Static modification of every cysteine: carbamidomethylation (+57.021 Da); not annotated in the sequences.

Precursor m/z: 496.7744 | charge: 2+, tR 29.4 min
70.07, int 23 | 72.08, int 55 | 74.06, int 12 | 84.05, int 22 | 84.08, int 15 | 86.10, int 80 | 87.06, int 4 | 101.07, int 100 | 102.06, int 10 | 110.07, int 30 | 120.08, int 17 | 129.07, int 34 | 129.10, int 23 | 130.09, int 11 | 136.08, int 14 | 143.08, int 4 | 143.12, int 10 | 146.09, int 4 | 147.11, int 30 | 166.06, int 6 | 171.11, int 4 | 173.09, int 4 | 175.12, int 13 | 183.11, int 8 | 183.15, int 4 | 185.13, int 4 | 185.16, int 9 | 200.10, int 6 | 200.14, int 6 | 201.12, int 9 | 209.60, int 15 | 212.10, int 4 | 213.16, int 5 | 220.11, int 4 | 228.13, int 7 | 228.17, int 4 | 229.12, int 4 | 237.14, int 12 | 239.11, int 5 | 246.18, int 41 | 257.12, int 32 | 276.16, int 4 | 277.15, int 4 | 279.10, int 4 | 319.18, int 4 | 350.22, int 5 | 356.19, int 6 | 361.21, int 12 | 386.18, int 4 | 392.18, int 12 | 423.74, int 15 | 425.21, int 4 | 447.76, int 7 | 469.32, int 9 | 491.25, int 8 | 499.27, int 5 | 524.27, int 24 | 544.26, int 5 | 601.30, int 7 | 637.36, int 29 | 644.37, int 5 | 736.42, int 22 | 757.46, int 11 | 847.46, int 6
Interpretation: GAQVIYDVK, high, 99%
PTMs: none; Elemental formula: C45H73N11O14; Precursor mass error: +0.4 ppm; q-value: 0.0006; Cleavage: one end was not made by the enzyme; Residues whose order the peaks leave open: G1-A2
Fragment ions:
ion	m/z
a2	101.07
L/I immonium	86.10
V immonium	72.08
y2	246.18
b2	129.07
b3	257.12
y1	147.11
y5	637.36
y4	524.27
y1-H2O	129.10
y6	736.42
Q-NH3 immonium	84.05
K-NH3 immonium	84.08
y7-H2O++	423.74
Y immonium	136.08
internal IYD	392.18
y3	361.21
y1-NH3	130.09
internal VI-CO	185.16
internal VIYD	491.25
internal QV	228.13
y7-NH3	847.46
internal AQ	200.10
internal QV-CO	200.14
b4	356.19
internal VI	213.16
b3-H2O	239.11
y2-H2O	228.17
y5++	319.18
internal YD	279.10
internal IY	277.15

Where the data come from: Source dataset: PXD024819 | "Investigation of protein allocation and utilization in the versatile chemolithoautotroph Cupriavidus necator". Origin (species): Cupriavidus necator H16. Recorded for this sample: strain: H16 (DSM 428); genome: GCA_000009285.2; material: whole cells; setting: chemostat steady state; medium: minimal medium, ammonium limitation (fructose carbon source); dilution rate: 0.20 per hour. Enzymatic digestion was performed using trypsin. MS/MS on Q Exactive HF, fragmentation by HCD.